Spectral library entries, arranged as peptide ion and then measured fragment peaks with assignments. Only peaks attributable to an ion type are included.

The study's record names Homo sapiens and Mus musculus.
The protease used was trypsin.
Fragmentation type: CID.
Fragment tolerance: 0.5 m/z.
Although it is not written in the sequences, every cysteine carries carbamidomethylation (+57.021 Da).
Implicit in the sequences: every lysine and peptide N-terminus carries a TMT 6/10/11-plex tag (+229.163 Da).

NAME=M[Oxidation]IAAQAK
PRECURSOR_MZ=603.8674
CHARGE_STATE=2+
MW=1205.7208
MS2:
[376.31,579] = y1; [430.17,290] = y2-NH3;
[431.18,101] = y2-NH3+i; [447.30,253] = y2;
[472.32,557] = b2-H2O; [533.26,141] = a3;
[561.34,390] = b3; [575.32,506] = y3;
[594.88,1000] = parent-H2O²⁺; [632.38,373] = b4;
[646.35,657] = y4; [760.24,297] = b5;
[830.32,481] = y6; [831.38,682] = b6
Certainty: 90%

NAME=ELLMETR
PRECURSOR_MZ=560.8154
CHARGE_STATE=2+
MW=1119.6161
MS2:
[175.20,52] = y1; [259.10,43] = y2-NH3;
[276.19,700] = y2; [331.22,22] = a1;
[359.21,73] = b1; [472.20,81] = b2;
[536.34,33] = y4; [537.21,11] = y4+i;
[551.85,79] = parent-H2O²⁺; [585.27,148] = b3;
[649.24,39] = y5; [716.35,185] = b4;
[762.45,74] = y6; [845.43,1000] = b5;
[846.47,84] = b5+i; [946.50,76] = b6
Certainty: 99%

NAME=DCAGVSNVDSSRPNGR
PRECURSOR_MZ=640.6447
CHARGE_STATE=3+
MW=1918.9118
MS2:
[345.22,125] = b1; [387.35,1000] = y7²⁺;
[443.29,394] = y4; [444.90,41] = y8²⁺;
[477.26,50] = a2; [494.20,39] = y9²⁺;
[505.27,61] = b2; [516.87,74] = b8²⁺;
[551.46,36] = y10²⁺; [576.34,107] = b3;
[582.35,72] = y5-NH3; [594.81,38] = y11²⁺;
[633.29,162] = b4; [634.84,319] = parent-H2O³⁺;
[669.37,62] = y6-NH3; [673.11,104] = y13²⁺;
[708.38,124] = y14²⁺; [732.42,264] = b5;
[739.36,204] = b12²⁺; [756.39,111] = y7-NH3;
[757.39,32] = y7-NH3+i; [773.39,63] = y7;
[788.54,332] = y15²⁺; [819.44,109] = b6;
[871.40,246] = y8-NH3; [872.37,30] = y8-NH3+i;
[873.36,210] = b15²⁺; [933.39,151] = b7;
[934.39,35] = b7+i; [1032.44,39] = b8;
[1147.56,349] = b9
Certainty: 99%

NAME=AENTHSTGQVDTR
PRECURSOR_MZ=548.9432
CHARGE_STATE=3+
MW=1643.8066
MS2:
[276.18,387] = y2; [391.80,80] = b5²⁺;
[435.21,74] = b6²⁺; [476.90,55] = b7-H2O²⁺;
[485.64,24] = b7²⁺; [500.89,26] = y9²⁺;
[543.21,193] = parent-H2O³⁺; [569.40,20] = b9-H2O²⁺;
[578.24,36] = b9²⁺; [645.27,50] = b4;
[646.37,15] = b4+i; [675.25,47] = y6;
[676.62,255] = b11-H2O²⁺ or b11-NH3²⁺; [685.58,1000] = b11²⁺;
[776.35,49] = y7; [777.39,13] = y7+i;
[863.39,64] = y8; [864.36,38] = y8+i
Certainty: 99%

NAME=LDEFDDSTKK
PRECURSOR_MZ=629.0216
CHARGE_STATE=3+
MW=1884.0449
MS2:
[343.23,16] = b1; [367.43,21] = y2²⁺;
[376.33,54] = y1; [458.23,191] = b2;
[459.29,26] = b2+i; [461.40,1000] = y4²⁺;
[518.99,444] = y5²⁺; [576.37,58] = y6²⁺;
[587.29,114] = b3; [588.17,20] = b3+i;
[623.11,58] = parent-H2O³⁺; [649.99,104] = y7²⁺;
[714.54,226] = y8²⁺; [755.29,65] = b9²⁺;
[771.94,74] = y9²⁺; [849.39,224] = b5;
[850.46,44] = b5+i; [921.63,30] = y4
Certainty: 99%